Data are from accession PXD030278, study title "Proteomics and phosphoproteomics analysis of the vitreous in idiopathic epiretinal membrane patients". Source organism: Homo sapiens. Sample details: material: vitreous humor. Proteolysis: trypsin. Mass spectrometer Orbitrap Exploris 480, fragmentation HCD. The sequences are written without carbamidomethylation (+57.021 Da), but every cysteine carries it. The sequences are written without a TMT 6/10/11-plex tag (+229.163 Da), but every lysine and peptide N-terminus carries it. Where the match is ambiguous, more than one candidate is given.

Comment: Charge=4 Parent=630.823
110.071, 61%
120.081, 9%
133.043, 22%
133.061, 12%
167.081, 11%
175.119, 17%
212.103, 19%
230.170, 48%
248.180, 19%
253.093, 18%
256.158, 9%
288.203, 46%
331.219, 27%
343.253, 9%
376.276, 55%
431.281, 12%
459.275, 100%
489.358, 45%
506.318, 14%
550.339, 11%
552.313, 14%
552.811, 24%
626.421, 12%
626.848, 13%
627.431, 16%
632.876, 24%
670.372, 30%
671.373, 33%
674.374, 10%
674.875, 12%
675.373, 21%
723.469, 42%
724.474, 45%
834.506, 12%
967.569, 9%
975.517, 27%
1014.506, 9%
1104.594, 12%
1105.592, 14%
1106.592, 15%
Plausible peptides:
  TQPNLDN(deam)CPFHDQPHLK, probability 0.75
  TQPNLDNCPFHDQ(deam)PHLK, probability 0.15
The fragments leave the site open.
From protein: Cystatin-C (CST3, P01034)
Observed mass: 2519.263 Da
Peaks accounted for, assuming the first: imm(H) (110.071) | imm(F) (120.081) | imm(C(cam)) (133.043) | PN internal (212.103) | cleaved tag (230.170) | HD internal (253.093) | b1 (331.219) | y1 (376.276) | a2 (431.281) | b2 (459.275) | y2 (489.358) | y7^2+ (552.313) | y3 (626.421) | b4 (670.372) | y9^2+ (674.374) | y9^2+ isotope (674.875) | y4 (723.469) | y5-NH3 (834.506)